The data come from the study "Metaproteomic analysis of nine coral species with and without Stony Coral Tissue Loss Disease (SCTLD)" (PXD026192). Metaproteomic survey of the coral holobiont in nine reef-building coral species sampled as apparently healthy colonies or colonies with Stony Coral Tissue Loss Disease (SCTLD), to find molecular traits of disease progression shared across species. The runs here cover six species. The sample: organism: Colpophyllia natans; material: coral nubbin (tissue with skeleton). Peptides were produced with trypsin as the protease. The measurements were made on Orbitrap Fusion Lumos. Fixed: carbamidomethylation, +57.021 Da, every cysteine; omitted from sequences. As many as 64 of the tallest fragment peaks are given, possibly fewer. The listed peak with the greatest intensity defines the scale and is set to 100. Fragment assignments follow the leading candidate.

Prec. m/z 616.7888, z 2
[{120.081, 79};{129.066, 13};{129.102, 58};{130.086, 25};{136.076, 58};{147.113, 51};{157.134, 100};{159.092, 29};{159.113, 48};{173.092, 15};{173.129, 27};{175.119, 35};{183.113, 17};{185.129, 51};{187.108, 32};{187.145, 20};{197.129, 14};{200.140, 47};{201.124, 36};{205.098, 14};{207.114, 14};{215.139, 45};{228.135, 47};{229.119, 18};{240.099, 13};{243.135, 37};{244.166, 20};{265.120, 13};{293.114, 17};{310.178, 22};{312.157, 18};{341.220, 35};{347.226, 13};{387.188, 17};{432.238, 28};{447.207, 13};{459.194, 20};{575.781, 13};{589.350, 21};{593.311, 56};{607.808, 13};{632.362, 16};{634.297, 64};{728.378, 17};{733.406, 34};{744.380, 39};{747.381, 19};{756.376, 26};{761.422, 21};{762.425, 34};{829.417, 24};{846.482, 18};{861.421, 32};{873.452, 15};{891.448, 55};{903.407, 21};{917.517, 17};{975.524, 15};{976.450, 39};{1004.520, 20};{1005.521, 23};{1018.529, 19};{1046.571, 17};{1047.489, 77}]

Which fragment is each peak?
| m/z | ion |
|---|---|
| 147.113 | y1 |
| 310.178 | y2 |
| 593.311 | y4 |
| 756.376 | y5 |
| 903.407 | y6 |
| 129.102 | y1-H2O |
| 130.086 | y1-NH3 |
| 312.157 | b3-H2O |
| 459.194 | b4-H2O |
| 136.076 | immonium Y |
| 159.092 | immonium W |

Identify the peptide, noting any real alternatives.
ESIM[Oxidation]YPWYK - 0.99

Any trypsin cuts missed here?
None present.

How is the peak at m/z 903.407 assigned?
The peak at m/z 903.407 comes from y6, that is, the last 6 residues (MYPWYK), charge 1+.

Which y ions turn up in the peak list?
y1, y2, y4, y5 and y6.